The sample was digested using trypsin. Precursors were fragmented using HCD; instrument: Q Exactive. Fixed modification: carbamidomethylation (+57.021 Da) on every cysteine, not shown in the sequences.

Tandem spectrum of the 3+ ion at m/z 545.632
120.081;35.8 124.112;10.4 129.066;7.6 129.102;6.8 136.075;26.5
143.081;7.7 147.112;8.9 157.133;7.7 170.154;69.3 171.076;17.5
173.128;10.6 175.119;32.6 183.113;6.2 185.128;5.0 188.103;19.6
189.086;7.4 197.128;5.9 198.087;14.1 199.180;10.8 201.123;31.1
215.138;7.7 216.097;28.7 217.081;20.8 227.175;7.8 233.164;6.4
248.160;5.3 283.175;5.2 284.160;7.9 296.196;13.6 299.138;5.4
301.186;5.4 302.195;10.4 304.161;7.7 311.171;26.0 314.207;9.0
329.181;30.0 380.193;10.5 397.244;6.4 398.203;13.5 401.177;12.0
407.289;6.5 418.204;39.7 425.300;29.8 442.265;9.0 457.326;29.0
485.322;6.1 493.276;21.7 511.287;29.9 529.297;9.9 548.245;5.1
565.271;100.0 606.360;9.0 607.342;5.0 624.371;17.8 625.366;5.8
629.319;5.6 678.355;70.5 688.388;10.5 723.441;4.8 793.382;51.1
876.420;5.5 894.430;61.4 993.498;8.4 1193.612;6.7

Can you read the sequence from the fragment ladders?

The neutral mass of the precursor (m/z 545.632, 3+) is 1633.874 Da.

y series, read from the C-terminus, beginning at water plus a proton (19.018):
y1 175.119: +156.101 = R
y2 304.161: +129.042 = E
y3 418.204: +114.043 = N
y4 565.271: +147.067 = F
y5 678.355: +113.084 = L/I
y6 793.382: +115.027 = D
y7 894.430: +101.048 = T
y8 993.498: +99.068 = V
y10 1193.612: +200.114 = perhaps L/I + S, or T + V (order unknown)
Last y -> MH+ (whole peptide): 441.27 = a gap, left open

Start at 1.007 (a proton) and follow the b series from the N-terminus:
b2 216.097: +215.090 = perhaps N + T, or Q + S (order unknown)
b3 329.181: +113.084 = L/I
b4 442.265: +113.084 = L/I
b5 529.297: +87.032 = S

Across the two ladders, b 529.297 to the complement of y 993.498: 113.09 = L/I

From these steps alone: (215.090 Da)LLSLVTDLFNER. Any L could be I.

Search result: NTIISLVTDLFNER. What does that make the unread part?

215.090 = NT (calculated 215.091)
The whole peptide comes to 1633.868 Da, against 1633.874 measured.

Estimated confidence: 0.99
Peak identities: 565.271: y_4, 678.355: y_5, 894.430: y_7, 793.382: y_6, 418.204: y_3, 120.081: Imm-F, 175.119: y_1, 201.123: IS internal, 329.181: b_3, 511.287: b_5-18, 216.097: b_2, 311.171: b_3-18, 217.081: TD internal, 188.103: a_2, 624.371: b_6-18, 198.087: b_2-18, 296.196: IIS-18 internal, 401.177: y_3-17, 199.180: II-28 internal, 173.128: IS-28 internal, 529.297: b_5, 314.207: IIS internal, 442.265: b_4, 993.498: y_8, 227.175: II internal, 304.161: y_2, 215.138: TI internal, 189.086: TD-28 internal, 1193.612: y_10, 183.113: IS-18 internal, 197.128: TI-18 internal, 876.420: y_7-18, 301.186: a_3, 548.245: y_4-17, 723.441: b_7-18